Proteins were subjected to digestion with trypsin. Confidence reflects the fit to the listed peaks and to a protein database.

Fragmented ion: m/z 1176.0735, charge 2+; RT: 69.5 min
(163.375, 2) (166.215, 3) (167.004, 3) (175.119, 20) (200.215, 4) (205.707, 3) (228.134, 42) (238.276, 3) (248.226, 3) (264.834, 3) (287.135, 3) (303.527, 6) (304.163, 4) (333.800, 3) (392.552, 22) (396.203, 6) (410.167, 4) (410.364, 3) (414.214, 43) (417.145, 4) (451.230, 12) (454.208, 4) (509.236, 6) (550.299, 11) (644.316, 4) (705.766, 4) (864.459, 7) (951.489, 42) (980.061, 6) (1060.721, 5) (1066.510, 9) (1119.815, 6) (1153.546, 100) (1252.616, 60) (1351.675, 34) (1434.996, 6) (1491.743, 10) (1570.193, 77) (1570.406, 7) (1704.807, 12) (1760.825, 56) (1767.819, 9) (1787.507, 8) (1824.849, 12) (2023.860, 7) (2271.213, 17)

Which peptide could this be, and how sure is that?
1. INWLGPDGM(+15.99)VVSDSSNIVFER 0.99

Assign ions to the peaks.
- 1153.546: y10
- 1252.616: y11
- 414.214: b3
- 951.489: y8
- 228.134: b2
- 1351.675: y12
- 175.119: y1
- 451.230: y3
- 1824.849: y17
- 550.299: y4
- 1491.743: y14-CH4SO
- 1767.819: y16
- 1066.510: y9
- 864.459: y7
- 396.203: b3-H2O
- 304.163: y2
- 417.145: internal-PDGM(+15.99)
- 287.135: y2-NH3